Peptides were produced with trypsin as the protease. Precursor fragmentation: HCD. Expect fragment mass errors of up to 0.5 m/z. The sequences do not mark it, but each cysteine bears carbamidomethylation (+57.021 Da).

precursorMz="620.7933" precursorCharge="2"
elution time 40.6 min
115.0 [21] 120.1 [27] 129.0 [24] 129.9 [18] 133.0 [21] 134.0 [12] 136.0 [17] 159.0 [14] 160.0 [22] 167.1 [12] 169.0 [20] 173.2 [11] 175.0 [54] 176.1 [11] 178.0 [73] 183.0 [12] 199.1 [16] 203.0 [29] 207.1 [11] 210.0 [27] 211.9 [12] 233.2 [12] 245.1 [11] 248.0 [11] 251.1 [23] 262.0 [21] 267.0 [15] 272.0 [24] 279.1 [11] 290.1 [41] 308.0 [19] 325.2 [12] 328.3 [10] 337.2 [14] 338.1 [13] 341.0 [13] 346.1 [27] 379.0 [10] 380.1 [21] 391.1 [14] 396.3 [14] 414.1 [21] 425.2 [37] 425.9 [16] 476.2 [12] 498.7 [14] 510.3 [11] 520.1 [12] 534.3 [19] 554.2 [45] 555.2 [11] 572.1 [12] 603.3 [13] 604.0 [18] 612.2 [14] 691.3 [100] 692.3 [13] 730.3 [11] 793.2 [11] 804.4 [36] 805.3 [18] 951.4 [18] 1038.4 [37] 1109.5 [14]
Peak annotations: 425.2 y3 +YSR, 554.2 y4 +E, 691.3 y5 +H, 346.1 y5^2, 804.4 y6 +L, 951.4 y7 +F, 476.2 y7^2, 1038.4 y8 +S, 1109.5 y9 +A, 203.0 b2 +MA, 290.1 b3 +S, 245.1 y2-NH3, 272.0 b3-H2O, 175.0 y1 or a2, 262.0 a3 or y2, 120.1 imm F, 136.0 imm Y, 555.2 y4 isotope, 692.3 y5 isotope, 805.3 y6 isotope
Sequence: MASFLHEYSR
Confidence: 99%
Molecular formula: C55H81N15O16S; Calculated mass: 1239.5706 Da; Intensity explained: 45%; Bonds covered: 7 of 9; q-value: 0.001